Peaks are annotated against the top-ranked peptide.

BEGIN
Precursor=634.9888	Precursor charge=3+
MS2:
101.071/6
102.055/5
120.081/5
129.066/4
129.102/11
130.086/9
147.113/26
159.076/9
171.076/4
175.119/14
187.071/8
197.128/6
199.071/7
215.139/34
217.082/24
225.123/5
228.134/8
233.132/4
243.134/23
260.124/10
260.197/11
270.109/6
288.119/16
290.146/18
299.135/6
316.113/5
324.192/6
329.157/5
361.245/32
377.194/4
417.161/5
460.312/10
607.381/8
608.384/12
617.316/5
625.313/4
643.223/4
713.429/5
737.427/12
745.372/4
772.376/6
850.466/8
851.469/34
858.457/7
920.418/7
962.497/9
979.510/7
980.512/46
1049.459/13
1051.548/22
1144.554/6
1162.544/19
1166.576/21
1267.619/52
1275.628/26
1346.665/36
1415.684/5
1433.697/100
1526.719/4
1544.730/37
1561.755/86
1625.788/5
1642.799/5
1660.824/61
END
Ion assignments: 101.071 imm(Q) | 102.055 a1 | 159.076 int(SA) | 175.119 y1 | 199.071 int(ES-H2O) | 215.139 a2 | 217.082 int(ES) | 225.123 b2-H2O | 228.134 int(VQ) | 243.134 b2 | 290.146 y2 | 324.192 b3-H2O | 329.157 int(GRD) | 772.376 y14-H2O^2+ | 920.418 y8 | 1049.459 y9 | 1162.544 y10 | 1275.628 y11 | 1346.665 y12 | 1415.684 y13-H2O | 1433.697 y13 | 1544.730 y14-NH3 | 1561.755 y14 | 1642.799 y15-H2O | 1660.824 y15
Match: ELVQSALLESNTGRDDR
Certainty: very high, 99%
Other contenders: none in contention
PTMs: none
Theoretical neutral mass: 1901.9443 Da
Error: +0.2 ppm
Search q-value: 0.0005
Residues the ladder does not order: E1-L2, S10-D15

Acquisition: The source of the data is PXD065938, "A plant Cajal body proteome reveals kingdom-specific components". The sample analysed here came from Nicotiana benthamiana. The sample: material: leaf nuclear fractions and isolated Cajal bodies; extract: fluorescence-activated sorted nuclei and particles, crosslink reversed; method: label-free, Orbitrap Exploris 480, top20 HCD; pooled peak list. Protease used: trypsin. Fragment peaks have been charge-reduced to 1+ wherever their charge could be determined.